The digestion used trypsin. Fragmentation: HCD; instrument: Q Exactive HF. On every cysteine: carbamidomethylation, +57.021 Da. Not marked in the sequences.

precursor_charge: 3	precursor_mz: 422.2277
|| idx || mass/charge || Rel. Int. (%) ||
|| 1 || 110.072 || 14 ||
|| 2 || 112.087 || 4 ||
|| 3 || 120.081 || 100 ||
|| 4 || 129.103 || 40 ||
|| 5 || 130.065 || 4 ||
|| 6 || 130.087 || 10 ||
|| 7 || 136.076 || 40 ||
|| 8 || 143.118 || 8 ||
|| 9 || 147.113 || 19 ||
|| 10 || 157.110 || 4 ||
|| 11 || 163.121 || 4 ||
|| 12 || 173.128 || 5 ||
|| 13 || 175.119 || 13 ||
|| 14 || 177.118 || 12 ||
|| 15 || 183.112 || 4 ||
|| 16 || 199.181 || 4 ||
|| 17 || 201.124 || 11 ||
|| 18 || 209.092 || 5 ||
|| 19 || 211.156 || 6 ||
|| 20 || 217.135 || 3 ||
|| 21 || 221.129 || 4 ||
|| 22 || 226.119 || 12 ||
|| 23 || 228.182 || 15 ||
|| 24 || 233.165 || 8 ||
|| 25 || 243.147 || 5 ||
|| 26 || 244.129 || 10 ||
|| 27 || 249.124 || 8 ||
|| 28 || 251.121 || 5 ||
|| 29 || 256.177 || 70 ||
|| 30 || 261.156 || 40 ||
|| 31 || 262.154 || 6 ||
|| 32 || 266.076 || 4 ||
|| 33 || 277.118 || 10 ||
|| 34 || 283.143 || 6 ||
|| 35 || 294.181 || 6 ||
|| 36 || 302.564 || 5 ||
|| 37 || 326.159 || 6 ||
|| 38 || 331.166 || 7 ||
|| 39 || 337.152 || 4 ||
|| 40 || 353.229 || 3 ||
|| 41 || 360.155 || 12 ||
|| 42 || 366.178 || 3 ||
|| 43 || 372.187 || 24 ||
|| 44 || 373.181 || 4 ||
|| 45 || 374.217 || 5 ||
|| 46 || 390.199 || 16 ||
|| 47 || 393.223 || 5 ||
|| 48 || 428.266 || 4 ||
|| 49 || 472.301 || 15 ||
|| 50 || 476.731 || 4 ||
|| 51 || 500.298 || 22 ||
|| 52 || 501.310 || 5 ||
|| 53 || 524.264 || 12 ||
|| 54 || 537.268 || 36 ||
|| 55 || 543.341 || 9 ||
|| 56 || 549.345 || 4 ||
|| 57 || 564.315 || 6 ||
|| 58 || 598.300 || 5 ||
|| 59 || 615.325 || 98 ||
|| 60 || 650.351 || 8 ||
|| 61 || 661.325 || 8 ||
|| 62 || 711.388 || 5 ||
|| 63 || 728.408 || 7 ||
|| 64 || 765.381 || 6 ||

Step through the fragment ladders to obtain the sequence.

Since the precursor at m/z 422.2277 has charge 3+, its neutral mass is 1263.661 Da.

Beginning at water plus a proton (19.018), read the y ions from the C-terminus:
y1 147.113: +128.095 = K
y2 261.156: +114.043 = N
y3 390.199: +129.043 = E
y4 537.268: +147.069 = F
y5 650.351: +113.083 = L/I
y6 765.381: +115.030 = D
MH+ minus the last y ion: 499.29 = a stretch that the mass alone does not identify

b series read N-terminus first; origin at a proton (1.007):
b2 256.177: +255.170 = perhaps R + V (order unknown)
b3 353.229: +97.052 = P
b4 500.298: +147.069 = F
b5 615.325: +115.027 = D
b6 728.408: +113.083 = L/I

These singly charged ions give only part of the sequence: [255.170 Da]PFDLFENK. Each L may be isoleucine.

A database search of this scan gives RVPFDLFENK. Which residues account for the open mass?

255.170: RV, 255.170 by calculation
Peptide mass: 1263.661 Da (calculated).

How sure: 99%
Ion assignments: y1 +K at 147.113, y2 +N at 261.156, y3 +E at 390.199, y4 +F at 537.268, y5 +L at 650.351, y6 +D at 765.381, b2 +RV at 256.177, b3 +P at 353.229, b3^2 at 177.118, b4 +F at 500.298, b5 +D at 615.325, b6 +L at 728.408, y1-H2O at 129.103, y1-NH3 at 130.087, y2-H2O at 243.147, y2-NH3 at 244.129, y3-H2O at 372.187, b2-NH3^2 at 120.081, b5-NH3 at 598.300, b6-NH3 at 711.388, a2 at 228.182, a4 at 472.301, int(FE-CO) at 249.124, int(FE) at 277.118, int(PFD) at 360.155, immonium R-NH3 at 112.087